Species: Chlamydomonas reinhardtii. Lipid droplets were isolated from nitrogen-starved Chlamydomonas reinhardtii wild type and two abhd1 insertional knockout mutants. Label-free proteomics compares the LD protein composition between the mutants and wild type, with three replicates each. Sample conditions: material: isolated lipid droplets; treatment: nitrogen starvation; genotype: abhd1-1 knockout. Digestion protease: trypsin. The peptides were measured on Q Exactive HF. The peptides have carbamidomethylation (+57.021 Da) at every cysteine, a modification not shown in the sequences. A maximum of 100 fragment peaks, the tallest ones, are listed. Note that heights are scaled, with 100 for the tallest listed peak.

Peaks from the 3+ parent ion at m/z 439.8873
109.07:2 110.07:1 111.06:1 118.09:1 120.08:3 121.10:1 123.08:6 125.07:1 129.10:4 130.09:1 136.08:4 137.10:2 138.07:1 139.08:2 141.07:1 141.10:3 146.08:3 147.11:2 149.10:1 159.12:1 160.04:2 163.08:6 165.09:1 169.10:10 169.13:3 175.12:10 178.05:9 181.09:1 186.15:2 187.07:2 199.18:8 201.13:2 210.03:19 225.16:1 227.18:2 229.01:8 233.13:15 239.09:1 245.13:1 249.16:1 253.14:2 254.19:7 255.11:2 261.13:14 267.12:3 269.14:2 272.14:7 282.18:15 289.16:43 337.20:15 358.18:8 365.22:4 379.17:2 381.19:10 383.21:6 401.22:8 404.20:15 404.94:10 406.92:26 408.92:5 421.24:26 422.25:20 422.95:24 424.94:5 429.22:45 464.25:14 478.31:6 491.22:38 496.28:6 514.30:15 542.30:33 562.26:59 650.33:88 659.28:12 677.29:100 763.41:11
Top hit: M(ox)LPAIVDASDNR (0.99)
Molecular formula: C54H92N16O20S; Precursor mass error: +0.5 ppm; Explained intensity: 53%; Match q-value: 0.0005; Protein: F-ATPase protein 6 (ATP6, Q8H2C1); Protein positions: 147-158; Organism: Chlamydomonas reinhardtii
Peak labels:
* 141.10 = internal-PA-CO
* 169.10 = internal-PA
* 175.12 = y1+
* 187.07 = internal-DA
* 233.13 = a2+
* 261.13 = b2+
* 272.14 = y2-NH3+
* 282.18 = internal-LPA
* 289.16 = y2+
* 358.18 = b3+
* 365.22 = b4-CH4SO+
* 401.22 = a4+
* 429.22 = b4+
* 478.31 = b5-CH4SO+
* 491.22 = y4+
* 496.28 = internal-PAIVD
* 514.30 = a5+
* 542.30 = b5+
* 562.26 = y5+
* 659.28 = y6-H2O+
* 677.29 = y6+